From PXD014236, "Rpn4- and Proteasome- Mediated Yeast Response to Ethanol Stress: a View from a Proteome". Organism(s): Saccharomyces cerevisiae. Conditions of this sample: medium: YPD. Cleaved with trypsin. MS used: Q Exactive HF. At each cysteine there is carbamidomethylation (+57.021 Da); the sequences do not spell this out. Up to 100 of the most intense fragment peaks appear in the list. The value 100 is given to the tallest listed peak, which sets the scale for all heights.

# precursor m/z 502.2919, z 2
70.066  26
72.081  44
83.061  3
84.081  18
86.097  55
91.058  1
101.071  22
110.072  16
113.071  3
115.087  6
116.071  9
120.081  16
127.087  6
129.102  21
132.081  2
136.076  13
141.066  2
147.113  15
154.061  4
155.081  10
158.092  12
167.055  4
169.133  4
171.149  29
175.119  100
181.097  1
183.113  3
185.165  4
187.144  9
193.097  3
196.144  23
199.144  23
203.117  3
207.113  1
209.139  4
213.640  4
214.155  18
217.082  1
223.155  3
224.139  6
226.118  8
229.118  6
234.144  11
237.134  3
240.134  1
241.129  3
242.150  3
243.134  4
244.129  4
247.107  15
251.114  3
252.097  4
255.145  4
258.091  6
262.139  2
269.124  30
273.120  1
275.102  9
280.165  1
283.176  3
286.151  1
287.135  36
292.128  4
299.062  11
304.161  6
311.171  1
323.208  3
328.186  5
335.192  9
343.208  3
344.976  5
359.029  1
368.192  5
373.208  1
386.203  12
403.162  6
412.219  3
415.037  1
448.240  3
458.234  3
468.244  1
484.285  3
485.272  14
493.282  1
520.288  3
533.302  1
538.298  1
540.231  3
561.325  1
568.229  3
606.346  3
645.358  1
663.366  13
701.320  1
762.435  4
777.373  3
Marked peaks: y1 +K at 147.113; y2 +S at 234.144; y3 +T at 335.192; y6 +GTL at 606.346; y7 +G at 663.366; y8 +V at 762.435; b2 +QI at 242.150; y1-H2O at 129.102; y7-H2O at 645.358; y8-NH3 2+ at 373.208; b2-H2O at 224.139; b3-H2O at 323.208; b6-H2O at 538.298; a1 at 101.071; a2 at 214.155; prec-H2O 2+ at 493.282; Imm-V at 72.081; Imm-K-NH3 at 84.081; Imm-L/I at 86.097
Putative peptide: QIVGGTLTSK (prob. 99%)
Modified residues: none
Chemical formula: C43H78N12O15
Mass error: -1.7 ppm
Matched intensity: 29%
Bonds covered: 6 of 9
Protein's organism: Saccharomyces cerevisiae
Observed mass: 1002.569 Da
Order not fixed by the main ion series: Q1-I2, G5-L7